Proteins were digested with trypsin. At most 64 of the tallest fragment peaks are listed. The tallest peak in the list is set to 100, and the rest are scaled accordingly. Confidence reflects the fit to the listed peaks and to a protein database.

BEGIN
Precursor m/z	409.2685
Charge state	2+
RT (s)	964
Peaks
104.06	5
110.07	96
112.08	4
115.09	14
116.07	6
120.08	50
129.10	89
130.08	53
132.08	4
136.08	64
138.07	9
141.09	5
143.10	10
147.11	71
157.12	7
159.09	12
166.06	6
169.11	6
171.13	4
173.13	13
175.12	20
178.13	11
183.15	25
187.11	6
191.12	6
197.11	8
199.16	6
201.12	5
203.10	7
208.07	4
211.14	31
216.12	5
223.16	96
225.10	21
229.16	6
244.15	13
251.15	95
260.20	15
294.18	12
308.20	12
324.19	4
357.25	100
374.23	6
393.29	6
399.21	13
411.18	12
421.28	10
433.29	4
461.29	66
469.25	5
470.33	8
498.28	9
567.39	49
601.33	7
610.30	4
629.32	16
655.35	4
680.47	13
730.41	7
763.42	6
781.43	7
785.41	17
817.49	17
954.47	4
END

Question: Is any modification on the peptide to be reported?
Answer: Modifications to report: none.

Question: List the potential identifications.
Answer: IPHIPKI, 0.85

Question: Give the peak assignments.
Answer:
110.07: immonium H
183.15: a(2)
211.14: b(2)
260.20: y(2)
357.25: y(3)
433.29: a(4)
461.29: b(4)
470.33: y(4)